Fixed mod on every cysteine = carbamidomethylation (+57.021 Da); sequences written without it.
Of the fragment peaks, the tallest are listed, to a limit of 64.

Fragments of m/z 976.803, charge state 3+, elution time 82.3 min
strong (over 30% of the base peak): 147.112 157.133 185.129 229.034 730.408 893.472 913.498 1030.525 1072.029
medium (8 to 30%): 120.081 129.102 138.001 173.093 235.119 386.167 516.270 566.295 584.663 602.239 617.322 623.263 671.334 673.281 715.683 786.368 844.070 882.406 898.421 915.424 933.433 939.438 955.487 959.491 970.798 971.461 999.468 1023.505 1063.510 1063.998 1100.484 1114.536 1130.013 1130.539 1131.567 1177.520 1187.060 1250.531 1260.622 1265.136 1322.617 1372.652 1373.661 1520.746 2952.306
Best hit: LATDK[+27.9949]NDPHLCDFIETHYLNEQVK 0.85 / LAT[+27.9949]DKNDPHLCDFIETHYLNEQVK 0.05
Modifications: formylation on K5 | Calculated mass: 2927.3760 Da | Intensity explained: 60% | Bonds covered: 13 of 23 | Organism: Homo sapiens | Order not shown by the fragments: L1-A2, T3-N6, H9-L10, C11-D12, F13-I14, N20-V23
Assigned peaks, assuming the first: [(120.081, "imm(F)"), (129.102, "y1-H2O"), (147.112, "y1"), (157.133, "a2"), (173.093, "internal AT"), (185.129, "b2"), (235.119, "internal PH"), (386.167, "internal DK[+27.9949]N"), (566.295, "y9²⁺"), (617.322, "y5"), (623.263, "internal PHLCD"), (671.334, "b6"), (730.408, "y6"), (786.368, "b7"), (893.472, "y7"), (898.421, "y14²⁺"), (915.424, "y22³⁺"), (970.798, "prec-H2O³⁺"), (1023.505, "y16²⁺"), (1030.525, "y8"), (1063.510, "y17-NH3²⁺"), (1072.029, "y17²⁺"), (1114.536, "y9-NH3"), (1131.567, "y9"), (1260.622, "y10"), (1372.652, "y22²⁺"), (1520.746, "y12")]

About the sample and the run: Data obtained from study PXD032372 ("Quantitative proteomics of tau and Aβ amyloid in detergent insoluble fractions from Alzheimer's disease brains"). The sample material stems from Homo sapiens. Experimental condition: material: frontal cortex; clinical group: Alzheimer's disease. Digested with trypsin. Instrument = Orbitrap Eclipse; fragmentation = HCD.